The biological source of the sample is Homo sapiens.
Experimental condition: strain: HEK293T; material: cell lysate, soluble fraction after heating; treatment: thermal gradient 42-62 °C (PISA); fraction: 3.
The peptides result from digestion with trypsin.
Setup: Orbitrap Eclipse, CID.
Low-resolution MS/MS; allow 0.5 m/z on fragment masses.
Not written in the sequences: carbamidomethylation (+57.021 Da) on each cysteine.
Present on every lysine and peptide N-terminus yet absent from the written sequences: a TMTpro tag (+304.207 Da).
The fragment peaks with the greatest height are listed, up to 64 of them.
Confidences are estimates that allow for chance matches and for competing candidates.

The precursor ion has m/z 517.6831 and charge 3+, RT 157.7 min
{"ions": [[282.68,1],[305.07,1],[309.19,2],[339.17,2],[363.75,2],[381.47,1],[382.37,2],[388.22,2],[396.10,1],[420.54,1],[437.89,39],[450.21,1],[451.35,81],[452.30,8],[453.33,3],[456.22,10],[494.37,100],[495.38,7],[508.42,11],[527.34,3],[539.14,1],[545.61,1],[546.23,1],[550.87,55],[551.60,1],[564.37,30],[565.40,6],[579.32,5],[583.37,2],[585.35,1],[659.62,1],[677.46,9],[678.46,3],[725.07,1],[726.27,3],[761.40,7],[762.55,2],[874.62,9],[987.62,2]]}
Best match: ETLILLLK
How sure: 0.99
Modifications: only the fixed ones; Theoretical neutral mass: 1550.0304 Da; Precursor mass error: -1.9 ppm; From protein: von Willebrand factor A domain-containing protein 5A (VWA5A, O00534); Location: 311-318; Protein's organism: Homo sapiens; Precursor neutral mass: 1550.027 Da
Assignments: y3++ 339.17, b5++ 437.89, y1 451.35, b6++ 494.37, b7++ 550.87, y2 564.37, y2 M+1 565.40, y3 677.46, y3 M+1 678.46, b4 761.40, b4 M+1 762.55, b5 874.62, b6 987.62